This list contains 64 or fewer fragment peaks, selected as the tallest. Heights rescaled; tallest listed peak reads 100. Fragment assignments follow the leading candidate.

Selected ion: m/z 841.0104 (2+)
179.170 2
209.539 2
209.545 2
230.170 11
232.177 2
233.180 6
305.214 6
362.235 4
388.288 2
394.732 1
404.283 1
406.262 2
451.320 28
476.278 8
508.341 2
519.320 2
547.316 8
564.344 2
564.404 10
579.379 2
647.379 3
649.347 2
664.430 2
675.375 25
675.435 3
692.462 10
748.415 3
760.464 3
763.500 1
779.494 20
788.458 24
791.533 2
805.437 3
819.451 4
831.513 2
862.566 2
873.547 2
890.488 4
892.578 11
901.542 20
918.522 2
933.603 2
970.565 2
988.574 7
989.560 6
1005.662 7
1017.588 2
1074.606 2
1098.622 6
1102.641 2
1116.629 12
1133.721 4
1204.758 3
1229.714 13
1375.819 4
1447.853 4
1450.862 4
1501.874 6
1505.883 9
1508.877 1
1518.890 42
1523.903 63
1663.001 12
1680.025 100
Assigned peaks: 451.32 -> y(1) | 579.38 -> y(2) | 692.46 -> y(3) | 791.53 -> y(4) | 862.57 -> y(5) | 933.60 -> y(6) | 406.26 -> b(1) | 649.35 -> b(3) | 748.42 -> b(4) | 819.45 -> b(5) | 890.49 -> b(6) | 989.56 -> b(7) | 1102.64 -> b(8) | 675.44 -> y(3)-NH3 | 305.21 -> cleaved tag
Match: (+304.21)-TENVAAVLQK(+304.21) - 0.90
Chemical formula: C62[13C]14H131N15[15N]4O22
Error: -0.3 ppm
Intensity explained: 14%
Cleavages seen: 8 of 9
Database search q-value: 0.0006
Source protein: 15-oxoprostaglandin 13-reductase (ZADH2, A0A9F2NB00)
Protein positions: 262-271
Species: Python bivittatus
Measured neutral mass: 1680.006 Da

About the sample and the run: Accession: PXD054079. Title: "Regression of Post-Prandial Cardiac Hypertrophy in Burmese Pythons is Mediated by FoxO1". Species of origin: Python bivittatus. The proteins were cleaved with trypsin. Instrument for these spectra: Q Exactive HF-X. Peaks come from MaxQuant's processed lists, in which most multiply charged fragments are given as 1+.